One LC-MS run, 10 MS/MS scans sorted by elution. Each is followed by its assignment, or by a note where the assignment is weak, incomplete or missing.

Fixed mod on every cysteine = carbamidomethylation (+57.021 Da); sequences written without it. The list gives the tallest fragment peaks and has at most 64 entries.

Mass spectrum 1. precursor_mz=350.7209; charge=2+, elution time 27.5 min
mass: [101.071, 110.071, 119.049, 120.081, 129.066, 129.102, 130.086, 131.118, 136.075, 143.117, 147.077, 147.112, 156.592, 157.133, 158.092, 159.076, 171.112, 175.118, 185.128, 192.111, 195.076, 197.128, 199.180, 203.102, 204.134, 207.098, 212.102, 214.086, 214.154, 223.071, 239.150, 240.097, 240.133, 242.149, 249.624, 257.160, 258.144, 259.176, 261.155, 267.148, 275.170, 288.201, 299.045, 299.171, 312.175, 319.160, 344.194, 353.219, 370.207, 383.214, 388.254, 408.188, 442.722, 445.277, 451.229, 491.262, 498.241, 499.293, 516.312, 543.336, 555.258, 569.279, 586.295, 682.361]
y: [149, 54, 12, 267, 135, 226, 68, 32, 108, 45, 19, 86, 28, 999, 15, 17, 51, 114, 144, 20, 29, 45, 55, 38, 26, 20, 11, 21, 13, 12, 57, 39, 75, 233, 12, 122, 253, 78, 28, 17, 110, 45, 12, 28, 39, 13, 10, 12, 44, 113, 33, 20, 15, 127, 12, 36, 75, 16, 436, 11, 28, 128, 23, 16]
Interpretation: AIAGLQK
Certainty: 0.90
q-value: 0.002 | Protein match: ATP-dependent zinc metalloprotease FtsH (ftsH, A0AA87TEG4)
Explained peaks: a2+ at 157.133, y5+ at 516.312, y2-NH3+ at 258.144, LQ internal at 242.149, y1-H2O+ at 129.102, imm Q at 101.071, b2+ at 185.128, AG internal at 129.066, y4+ at 445.277, y2-H2O+ at 257.160, y2+ at 275.170, y1+ at 147.112, y1-NH3+ at 130.086, GL internal at 171.112, GL-CO internal at 143.117, AGLQ internal at 370.207, y3+ at 388.254, GLQ internal at 299.171, LQ-CO internal at 214.154
Likely interfering peptide: EQLIADAHR (3+), giving y1+ at 175.118, y2+ at 312.175, y3+ at 383.214, y4+ at 498.241, y5+ at 569.279, y6+ at 682.361

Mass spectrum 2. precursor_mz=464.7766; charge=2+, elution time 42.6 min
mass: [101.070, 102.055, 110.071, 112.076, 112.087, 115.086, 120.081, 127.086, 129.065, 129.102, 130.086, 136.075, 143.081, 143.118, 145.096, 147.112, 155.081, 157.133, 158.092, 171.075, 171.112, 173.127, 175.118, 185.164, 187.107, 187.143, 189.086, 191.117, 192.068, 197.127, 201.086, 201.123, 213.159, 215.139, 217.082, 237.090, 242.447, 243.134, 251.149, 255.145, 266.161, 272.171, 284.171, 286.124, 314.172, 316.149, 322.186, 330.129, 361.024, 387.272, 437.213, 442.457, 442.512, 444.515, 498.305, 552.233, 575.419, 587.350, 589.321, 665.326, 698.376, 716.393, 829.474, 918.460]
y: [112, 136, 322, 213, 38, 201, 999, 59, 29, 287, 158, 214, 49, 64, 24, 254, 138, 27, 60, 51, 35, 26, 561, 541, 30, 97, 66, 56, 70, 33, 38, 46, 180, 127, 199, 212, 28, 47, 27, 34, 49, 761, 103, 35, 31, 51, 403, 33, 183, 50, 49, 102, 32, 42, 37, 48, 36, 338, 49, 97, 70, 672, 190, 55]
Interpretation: VLEAELVR
Certainty: 0.90
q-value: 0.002 | Protein match: Motility protein A (HMPREF9195_01565, A0AA87NL93)
Explained peaks: y6+ at 716.393, y1+ at 175.118, a2+ at 185.164, y5+ at 587.350, y7+ at 829.474, b2+ at 213.159, imm E at 102.055, y6-H2O+ at 698.376, y1-NH3+ at 158.092, y3+ at 387.272, imm R-NH3 at 112.087, y4-H2O+ at 498.305, EAE internal at 330.129, LEA internal at 314.172

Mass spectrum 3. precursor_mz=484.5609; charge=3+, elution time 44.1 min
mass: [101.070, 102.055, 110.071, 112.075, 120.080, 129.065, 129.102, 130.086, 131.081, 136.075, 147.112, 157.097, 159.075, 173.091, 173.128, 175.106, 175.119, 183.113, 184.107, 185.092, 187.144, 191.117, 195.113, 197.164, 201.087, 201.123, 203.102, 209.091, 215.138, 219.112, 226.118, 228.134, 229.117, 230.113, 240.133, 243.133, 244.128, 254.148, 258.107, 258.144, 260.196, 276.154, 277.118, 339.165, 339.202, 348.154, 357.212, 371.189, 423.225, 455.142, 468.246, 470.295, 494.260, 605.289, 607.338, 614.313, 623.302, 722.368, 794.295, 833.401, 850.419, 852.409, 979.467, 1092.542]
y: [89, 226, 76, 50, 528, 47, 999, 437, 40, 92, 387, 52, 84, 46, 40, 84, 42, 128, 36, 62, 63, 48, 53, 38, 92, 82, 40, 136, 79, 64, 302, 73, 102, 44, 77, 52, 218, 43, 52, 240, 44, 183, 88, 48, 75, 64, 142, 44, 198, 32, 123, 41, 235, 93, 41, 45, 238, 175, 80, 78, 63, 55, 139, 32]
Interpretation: unknown
A peptide near this m/z would explain some peaks: IDKIEQVEAFEK (3+), giving y1+ at 147.112, b2+ at 229.117, y2+ at 276.154, b3+ at 357.212, y3+ at 423.225, b4+ at 470.295, y4+ at 494.260, y5+ at 623.302, y6+ at 722.368, y8+ at 979.467

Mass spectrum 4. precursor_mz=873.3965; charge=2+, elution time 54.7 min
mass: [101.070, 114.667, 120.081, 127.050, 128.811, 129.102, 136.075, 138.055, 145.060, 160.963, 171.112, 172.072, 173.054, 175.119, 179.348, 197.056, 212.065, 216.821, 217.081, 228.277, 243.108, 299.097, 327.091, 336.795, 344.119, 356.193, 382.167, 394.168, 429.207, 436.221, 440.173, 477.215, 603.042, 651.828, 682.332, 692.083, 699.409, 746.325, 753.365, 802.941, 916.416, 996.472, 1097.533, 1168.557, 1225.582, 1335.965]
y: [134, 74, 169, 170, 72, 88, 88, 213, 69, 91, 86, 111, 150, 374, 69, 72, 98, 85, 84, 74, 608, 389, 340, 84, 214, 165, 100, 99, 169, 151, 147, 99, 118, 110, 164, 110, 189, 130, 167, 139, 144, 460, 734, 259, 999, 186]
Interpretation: unknown

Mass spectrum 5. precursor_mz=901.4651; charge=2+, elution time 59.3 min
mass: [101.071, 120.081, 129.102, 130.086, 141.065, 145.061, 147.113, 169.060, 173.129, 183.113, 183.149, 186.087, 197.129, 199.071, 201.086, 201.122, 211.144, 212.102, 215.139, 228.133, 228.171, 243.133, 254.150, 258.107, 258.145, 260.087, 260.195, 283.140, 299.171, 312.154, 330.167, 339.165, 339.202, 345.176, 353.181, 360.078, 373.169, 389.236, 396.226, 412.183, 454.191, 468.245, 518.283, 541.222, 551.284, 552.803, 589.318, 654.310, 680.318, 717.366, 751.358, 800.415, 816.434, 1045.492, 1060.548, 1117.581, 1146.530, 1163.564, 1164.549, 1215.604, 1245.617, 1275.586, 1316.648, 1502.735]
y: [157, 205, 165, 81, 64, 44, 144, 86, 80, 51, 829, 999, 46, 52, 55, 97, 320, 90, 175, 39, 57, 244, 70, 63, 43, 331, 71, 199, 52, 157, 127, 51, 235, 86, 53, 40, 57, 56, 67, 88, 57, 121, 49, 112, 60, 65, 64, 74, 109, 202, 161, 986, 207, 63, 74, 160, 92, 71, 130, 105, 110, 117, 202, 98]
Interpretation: no peptide assigned
A peptide near this m/z would explain some peaks: ANLPIQESFPNAEELK (2+), giving y1+ at 147.113, b2+ at 186.087, y2+ at 260.195, b3+ at 299.171, b4+ at 396.226, y4+ at 518.283, y5+ at 589.318, y7+ at 800.415, y10+ at 1163.564

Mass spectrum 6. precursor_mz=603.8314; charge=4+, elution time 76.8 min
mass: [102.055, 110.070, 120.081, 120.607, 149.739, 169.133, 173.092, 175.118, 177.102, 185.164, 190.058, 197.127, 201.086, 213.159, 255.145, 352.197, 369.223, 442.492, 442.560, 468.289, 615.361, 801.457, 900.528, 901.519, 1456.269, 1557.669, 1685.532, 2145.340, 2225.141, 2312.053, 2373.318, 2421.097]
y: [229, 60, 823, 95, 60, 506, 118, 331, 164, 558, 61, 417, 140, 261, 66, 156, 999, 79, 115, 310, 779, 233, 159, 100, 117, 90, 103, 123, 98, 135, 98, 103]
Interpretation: unidentified

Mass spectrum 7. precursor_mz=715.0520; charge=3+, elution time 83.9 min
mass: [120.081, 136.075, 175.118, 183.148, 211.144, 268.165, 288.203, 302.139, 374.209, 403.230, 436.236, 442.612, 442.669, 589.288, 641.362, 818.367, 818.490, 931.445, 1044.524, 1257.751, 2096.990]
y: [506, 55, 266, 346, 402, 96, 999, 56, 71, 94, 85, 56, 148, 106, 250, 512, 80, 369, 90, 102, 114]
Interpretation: no reliable match

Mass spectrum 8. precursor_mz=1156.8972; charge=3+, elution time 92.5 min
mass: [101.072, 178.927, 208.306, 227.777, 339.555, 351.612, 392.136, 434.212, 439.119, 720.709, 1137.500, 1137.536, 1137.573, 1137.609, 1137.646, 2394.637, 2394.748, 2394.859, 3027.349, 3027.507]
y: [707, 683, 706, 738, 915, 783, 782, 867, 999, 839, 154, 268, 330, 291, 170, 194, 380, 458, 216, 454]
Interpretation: unidentified

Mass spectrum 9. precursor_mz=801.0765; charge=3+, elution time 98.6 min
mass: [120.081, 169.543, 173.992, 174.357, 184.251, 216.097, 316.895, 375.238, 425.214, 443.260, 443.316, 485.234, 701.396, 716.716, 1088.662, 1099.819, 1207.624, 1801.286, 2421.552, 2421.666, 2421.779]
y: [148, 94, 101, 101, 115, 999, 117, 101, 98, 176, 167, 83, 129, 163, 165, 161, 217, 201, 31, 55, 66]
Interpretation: unidentified

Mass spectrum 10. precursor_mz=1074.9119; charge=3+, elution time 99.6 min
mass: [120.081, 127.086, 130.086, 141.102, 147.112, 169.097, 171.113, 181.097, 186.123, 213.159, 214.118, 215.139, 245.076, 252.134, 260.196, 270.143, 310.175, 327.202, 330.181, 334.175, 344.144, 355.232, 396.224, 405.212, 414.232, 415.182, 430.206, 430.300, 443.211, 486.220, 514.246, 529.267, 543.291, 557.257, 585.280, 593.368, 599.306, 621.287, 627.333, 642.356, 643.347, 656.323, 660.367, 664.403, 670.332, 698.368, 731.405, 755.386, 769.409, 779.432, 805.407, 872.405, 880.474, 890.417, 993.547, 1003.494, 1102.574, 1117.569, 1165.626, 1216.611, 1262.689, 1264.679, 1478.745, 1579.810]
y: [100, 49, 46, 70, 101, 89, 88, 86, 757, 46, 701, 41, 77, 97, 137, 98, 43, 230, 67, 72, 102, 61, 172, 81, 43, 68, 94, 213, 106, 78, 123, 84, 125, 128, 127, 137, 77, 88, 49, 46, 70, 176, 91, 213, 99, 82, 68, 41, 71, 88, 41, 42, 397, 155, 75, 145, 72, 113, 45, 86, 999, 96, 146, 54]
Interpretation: no reliable match
A peptide near this m/z would explain some peaks: NVLSFVAAADEVVIITTSEPTAITDAYGIIK (3+), giving y1+ at 147.112, b2+ at 214.118, y2+ at 260.196, b3+ at 327.202, b4+ at 414.232, y4+ at 430.300, y5+ at 593.368, b6+ at 660.367, y6+ at 664.403, b7+ at 731.405, y7+ at 779.432, y8+ at 880.474

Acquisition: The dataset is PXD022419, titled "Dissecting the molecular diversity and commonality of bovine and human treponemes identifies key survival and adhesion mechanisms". Experimental condition: material: cell pellet. The digesting enzyme was trypsin. Spectra were acquired on Q Exactive.